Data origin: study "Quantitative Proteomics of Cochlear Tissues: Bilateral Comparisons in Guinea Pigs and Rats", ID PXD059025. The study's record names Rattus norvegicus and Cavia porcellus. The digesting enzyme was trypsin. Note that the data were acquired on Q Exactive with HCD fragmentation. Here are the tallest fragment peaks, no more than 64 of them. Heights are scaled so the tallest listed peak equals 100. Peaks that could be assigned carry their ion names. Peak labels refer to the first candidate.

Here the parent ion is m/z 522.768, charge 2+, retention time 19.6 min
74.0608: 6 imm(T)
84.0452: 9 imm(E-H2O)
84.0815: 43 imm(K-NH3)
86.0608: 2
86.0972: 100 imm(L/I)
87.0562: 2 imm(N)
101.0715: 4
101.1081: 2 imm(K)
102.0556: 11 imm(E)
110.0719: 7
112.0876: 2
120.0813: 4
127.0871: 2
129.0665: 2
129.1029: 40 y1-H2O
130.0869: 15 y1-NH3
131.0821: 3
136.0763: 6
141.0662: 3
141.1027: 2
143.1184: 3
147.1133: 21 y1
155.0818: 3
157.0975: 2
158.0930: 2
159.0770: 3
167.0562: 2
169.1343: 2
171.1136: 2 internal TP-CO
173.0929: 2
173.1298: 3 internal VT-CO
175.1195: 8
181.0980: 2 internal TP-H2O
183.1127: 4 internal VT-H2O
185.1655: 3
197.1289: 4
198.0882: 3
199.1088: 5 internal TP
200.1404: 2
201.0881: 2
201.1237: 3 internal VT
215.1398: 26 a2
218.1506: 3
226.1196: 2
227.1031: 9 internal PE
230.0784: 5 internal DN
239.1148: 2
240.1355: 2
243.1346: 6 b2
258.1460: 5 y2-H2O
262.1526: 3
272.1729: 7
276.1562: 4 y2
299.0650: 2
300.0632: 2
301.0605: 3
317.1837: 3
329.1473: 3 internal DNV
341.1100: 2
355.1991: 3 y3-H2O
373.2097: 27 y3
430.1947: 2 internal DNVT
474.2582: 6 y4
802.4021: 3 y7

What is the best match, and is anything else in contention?
IEDNVTPEK (confidence 95%)

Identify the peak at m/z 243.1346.
m/z 243.1346 represents b2, namely the first 2 residues (IE), charge 1+.

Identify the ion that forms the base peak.
m/z 86.0972: imm(L/I), the immonium ion of leucine or isoleucine.